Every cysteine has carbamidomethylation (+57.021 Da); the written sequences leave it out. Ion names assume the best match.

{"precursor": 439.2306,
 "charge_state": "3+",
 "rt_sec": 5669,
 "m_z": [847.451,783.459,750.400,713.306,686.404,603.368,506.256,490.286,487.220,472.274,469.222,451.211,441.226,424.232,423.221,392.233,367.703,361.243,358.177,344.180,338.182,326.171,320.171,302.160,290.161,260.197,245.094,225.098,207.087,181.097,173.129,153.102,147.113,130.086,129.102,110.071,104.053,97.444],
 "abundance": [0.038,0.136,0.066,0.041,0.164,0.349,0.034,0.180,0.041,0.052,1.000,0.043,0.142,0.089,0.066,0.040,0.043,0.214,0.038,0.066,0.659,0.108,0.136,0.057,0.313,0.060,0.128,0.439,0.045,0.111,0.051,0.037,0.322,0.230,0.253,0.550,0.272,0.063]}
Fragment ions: [(469.222, "b4+"), (338.182, "b3+"), (110.071, "imm. H"), (225.098, "b2+"), (603.368, "y5+"), (147.113, "y1+"), (104.053, "imm. M"), (129.102, "y1-H2O+"), (130.086, "y1-NH3+"), (361.243, "y3+"), (490.286, "y4+"), (686.404, "y6-CH4SO+"), (441.226, "a4+"), (320.171, "b3-H2O+"), (783.459, "y7-CH4SO+"), (245.094, "internal PM(ox)"), (326.171, "internal LET-H2O"), (424.232, "y7++"), (344.180, "internal LET"), (750.400, "y6+"), (260.197, "y2+"), (472.274, "y4-H2O+"), (207.087, "b2-H2O+"), (451.211, "b4-H2O+"), (713.306, "b6+"), (487.220, "internal PM(ox)LE"), (392.233, "y7-CH4SO++"), (358.177, "internal PM(ox)L"), (847.451, "y7+")]
Hits:
* HSLMPM(ox)LETLK (0.99)
Mods: oxidation on M6 | Molecular formula: C57H98N14O17S2 | Calculated monoisotopic mass: 1314.6676 Da | Precursor error: +1.8 ppm | Matched intensity: 88% | Backbone bonds with an ion: 9 of 10 | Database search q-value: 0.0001 | Measured neutral mass: 1314.670 Da | Order taken from the database: H1-S2

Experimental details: Protease for the digest: trypsin. Spectra were acquired on Q Exactive Plus.